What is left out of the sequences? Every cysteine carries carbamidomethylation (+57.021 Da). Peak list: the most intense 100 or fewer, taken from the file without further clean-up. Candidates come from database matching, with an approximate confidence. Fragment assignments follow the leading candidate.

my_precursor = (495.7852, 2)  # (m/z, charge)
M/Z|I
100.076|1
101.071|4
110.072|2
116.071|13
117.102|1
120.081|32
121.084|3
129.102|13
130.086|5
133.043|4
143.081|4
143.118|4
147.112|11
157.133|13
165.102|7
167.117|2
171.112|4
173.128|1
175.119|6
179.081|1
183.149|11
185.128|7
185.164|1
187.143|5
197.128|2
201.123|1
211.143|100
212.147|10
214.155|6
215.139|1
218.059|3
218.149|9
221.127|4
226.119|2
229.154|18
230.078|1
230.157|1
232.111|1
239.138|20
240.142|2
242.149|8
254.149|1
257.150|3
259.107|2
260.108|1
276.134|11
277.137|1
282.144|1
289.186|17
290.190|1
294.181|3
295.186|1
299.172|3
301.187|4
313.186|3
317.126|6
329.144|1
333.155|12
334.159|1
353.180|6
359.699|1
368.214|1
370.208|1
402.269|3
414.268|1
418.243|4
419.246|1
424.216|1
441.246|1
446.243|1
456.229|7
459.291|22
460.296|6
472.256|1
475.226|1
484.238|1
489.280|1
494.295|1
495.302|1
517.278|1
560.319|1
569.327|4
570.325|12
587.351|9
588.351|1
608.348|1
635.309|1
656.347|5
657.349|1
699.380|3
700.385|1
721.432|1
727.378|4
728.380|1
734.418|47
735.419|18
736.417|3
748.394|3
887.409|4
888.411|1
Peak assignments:
  147.112 y1+ +K
  218.149 y2+ +A
  289.186 y3+ +A
  402.269 y4+ +I
  459.291 y5+ +G
  587.351 y6+ +Q
  294.181 y6++
  734.418 y7+ +F
  257.150 b2+ +(ac)-TI
  129.102 y1-H2O+
  130.086 y1-NH3+
  201.123 y2-NH3+
  570.325 y6-NH3+
  239.138 b2-H2O+
  116.071 a1+
  229.154 a2+
  143.081 int AA
  143.118 int GI-CO
  157.133 int IA-CO
  171.112 int GI
  185.128 int IA
  242.149 int GIA
  276.134 int FQ
  299.172 int QGI
  313.186 int GIAA
  333.155 int FQG
  370.208 int QGIA
  101.071 immonium Q
  120.081 immonium F
  121.084 immonium F M+1
  230.157 a2+ M+1
  240.142 b2-H2O+ M+1
  277.137 int FQ M+1
  290.190 y3+ M+1
  334.159 int FQG M+1
  460.296 y5+ M+1
  588.351 y6+ M+1
  735.419 y7+ M+1
  736.417 y7+ M+2
Leading candidate: (ac)-TIFQGIAAK [0.99]
PTMs: acetylation on the N-terminus
Calculated mass: 989.5546 Da
Precursor error: +1.3 ppm
Source protein: 6-phosphogluconate dehydrogenase, decarboxylating (PGD, P52209)
Residues: 155-163
Neutral mass: 989.556 Da

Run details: Sample: Homo sapiens. Recorded for this sample: run type: fraction series; strain: MHCC97H; material: cells; health: hepatocellular carcinoma; method: Q Exactive, data-dependent LC-MS/MS. Tandem mass spectra were obtained by HCD.